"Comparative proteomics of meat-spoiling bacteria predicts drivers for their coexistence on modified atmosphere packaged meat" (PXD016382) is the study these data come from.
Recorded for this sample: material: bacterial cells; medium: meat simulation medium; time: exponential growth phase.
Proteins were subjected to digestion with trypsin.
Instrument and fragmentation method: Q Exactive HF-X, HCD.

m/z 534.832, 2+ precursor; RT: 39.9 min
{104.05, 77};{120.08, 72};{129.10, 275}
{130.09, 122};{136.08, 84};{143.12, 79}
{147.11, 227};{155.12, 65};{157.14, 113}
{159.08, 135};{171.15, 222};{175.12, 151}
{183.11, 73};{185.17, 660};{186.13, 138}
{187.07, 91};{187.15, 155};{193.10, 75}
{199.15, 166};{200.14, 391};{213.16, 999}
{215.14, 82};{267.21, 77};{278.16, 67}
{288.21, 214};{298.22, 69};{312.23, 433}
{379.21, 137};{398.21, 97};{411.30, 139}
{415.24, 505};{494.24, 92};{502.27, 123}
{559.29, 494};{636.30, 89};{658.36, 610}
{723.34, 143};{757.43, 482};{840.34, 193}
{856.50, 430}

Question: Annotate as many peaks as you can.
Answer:
147.11 y1 +K
415.24 y4 +PGN
502.27 y5 +S
559.29 y6 +G
658.36 y7 +V
757.43 y8 +V
856.50 y9 +V
213.16 b2 +VL
312.23 b3 +V
411.30 b4 +V
129.10 y1-H2O
130.09 y1-NH3
398.21 y4-NH3
185.17 a2
171.15 internal-VV-CO
199.15 internal-VV
298.22 internal-VVV

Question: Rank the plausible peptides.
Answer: VLVVVGSPGNK
Certainty: very high, 99%
Next best: none found

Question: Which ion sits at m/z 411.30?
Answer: The peak at m/z 411.30 is b4: the first 4 residues (VLVV), charge 1+.

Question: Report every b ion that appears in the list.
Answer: b2, b3 and b4.

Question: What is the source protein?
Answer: UDP-N-acetylmuramyl-tripeptide synthetase (murE, A0ABS7V3T1, Leuconostoc gelidum), residues 377 to 387; the same sequence is also encoded elsewhere (other genes: 2).